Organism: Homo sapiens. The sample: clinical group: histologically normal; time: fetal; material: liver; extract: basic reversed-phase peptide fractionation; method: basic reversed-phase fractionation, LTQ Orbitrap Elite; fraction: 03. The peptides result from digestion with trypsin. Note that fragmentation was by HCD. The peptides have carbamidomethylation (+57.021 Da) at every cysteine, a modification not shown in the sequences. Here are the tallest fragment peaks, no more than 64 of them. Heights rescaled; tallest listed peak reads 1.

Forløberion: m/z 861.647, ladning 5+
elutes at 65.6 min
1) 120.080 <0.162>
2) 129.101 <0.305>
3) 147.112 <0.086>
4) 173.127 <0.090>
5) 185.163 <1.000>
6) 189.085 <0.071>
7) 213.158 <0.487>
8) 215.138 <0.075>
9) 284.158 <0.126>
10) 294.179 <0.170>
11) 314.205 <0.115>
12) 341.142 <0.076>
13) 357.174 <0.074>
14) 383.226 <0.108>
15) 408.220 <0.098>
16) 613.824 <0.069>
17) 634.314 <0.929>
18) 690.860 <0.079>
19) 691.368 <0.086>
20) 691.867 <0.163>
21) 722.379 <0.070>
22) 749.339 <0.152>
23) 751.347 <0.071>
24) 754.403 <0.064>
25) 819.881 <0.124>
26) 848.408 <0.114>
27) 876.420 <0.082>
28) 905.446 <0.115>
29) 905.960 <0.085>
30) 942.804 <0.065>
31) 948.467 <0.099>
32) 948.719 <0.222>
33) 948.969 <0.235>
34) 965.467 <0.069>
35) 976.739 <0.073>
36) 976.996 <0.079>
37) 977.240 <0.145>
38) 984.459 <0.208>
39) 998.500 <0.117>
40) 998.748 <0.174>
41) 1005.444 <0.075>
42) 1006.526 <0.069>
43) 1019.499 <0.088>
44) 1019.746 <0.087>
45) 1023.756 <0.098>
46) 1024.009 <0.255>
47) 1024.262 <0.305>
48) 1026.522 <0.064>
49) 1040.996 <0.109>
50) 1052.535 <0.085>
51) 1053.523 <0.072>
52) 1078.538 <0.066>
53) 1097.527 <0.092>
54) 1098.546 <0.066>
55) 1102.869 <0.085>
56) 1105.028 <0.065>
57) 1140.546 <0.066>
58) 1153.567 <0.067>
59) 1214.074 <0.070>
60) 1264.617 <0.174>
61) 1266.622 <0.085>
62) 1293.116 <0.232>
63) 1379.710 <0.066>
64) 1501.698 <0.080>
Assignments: 147.112 = y1+ +K, 294.179 = y2+ +F, 408.220 = y3+ +N, 634.314 = y5+ +PE, 749.339 = y6+ +D, 848.408 = y7+ +V, 1098.546 = y9+ +LH, 613.824 = y10++ +K, 1501.698 = y12+ +CD, 751.347 = y12++, 819.881 = y13++ +H, 876.420 = y14++ +L, 984.459 = y16++ +SE, 1040.996 = y17++ +L, 1105.028 = y18++ +Q, 1140.546 = y19++ +A, 1214.074 = y20++ +F, 1293.116 = y22++ +GT, 942.804 = y24+++ +LK, 1102.869 = y28+++, 213.158 = b2+ +VL, 314.205 = b3+ +T, 129.101 = y1-H2O+, 383.226 = b4-H2O+, 185.163 = a2+, 189.085 = int(TS), 215.138 = int(LT), 341.142 = int(PEN), 357.174 = int(LGDA), 120.080 = Imm-F
Top candidate: VLTSLGDAIKHLDDLKGTFAQLSELHCDKLHVDPENFK
Match confidence: 0.99
Could also be: none
Molecular formula: C191H303N51O60S
Monoisotopic mass: 4303.1947 Da
Explained intensity: 59%
Bonds covered: 21 of 37
From protein: Hemoglobin subunit gamma-2 (HBG2, P69892)
Organism: Homo sapiens